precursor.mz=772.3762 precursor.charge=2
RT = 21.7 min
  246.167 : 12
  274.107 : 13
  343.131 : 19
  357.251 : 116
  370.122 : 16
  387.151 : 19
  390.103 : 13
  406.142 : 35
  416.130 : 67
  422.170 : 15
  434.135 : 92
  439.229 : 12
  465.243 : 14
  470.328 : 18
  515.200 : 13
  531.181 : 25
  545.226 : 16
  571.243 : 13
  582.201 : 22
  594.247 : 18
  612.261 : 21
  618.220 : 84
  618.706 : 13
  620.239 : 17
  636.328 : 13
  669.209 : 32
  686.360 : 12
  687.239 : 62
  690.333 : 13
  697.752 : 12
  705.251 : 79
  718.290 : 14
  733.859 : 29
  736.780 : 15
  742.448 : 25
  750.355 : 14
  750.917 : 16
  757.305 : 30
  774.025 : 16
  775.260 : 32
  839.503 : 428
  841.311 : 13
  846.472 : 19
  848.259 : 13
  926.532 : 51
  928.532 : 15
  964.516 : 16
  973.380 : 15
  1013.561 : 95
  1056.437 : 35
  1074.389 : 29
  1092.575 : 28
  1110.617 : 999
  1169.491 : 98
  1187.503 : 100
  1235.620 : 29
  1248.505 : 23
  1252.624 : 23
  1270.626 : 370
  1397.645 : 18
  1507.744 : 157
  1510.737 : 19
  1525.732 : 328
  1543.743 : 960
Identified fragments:
- 357.251: y3 +PLK
- 470.328: y4 +L
- 742.448: y7 +GNT
- 839.503: y8 +P
- 926.532: y9 +S
- 1013.561: y10 +S
- 1110.617: y11 +P
- 1270.626: y12 +C(+57.02)
- 686.360: y13^2 +T
- 274.107: b3 +DGT
- 434.135: b4 +C(+57.02)
- 531.181: b5 +P
- 618.220: b6 +S
- 705.251: b7 +S
- 973.380: b10 +PGN
- 1187.503: b12 +TL
- 1397.645: b14 +PL
- 1252.624: y12-18
- 416.130: b4-18
- 687.239: b7-18
- 841.311: b9-18
- 1169.491: b12-18
- 406.142: a4
- 1543.743: prec
Interpretation: DGTC(+57.02)PSSPGNTLPLK (near certain, 99%)
Chemical formula: C64H106N18O24S
Calculated mass: 1542.7348 Da
Precursor error: +2.0 ppm
Matched intensity: 76%
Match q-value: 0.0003
Measured neutral mass: 1542.738 Da
Residues whose order the peaks leave open: D1-G2, G9-N10, P13-L14

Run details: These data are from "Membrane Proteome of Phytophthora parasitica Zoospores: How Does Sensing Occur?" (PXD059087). The origin of the sample is Phytophthora nicotianae. Sample details: material: zoospore cell body membrane fraction; time: zoospore stage; medium: V8 liquid medium, then 2% water agar for 7 days, zoospores released in water; extract: membrane-enriched (Mem-PER), SDS-PAGE gel band in-gel tryptic digest. For digestion, trypsin was used. Measurements were performed with timsTOF Pro as the instrument.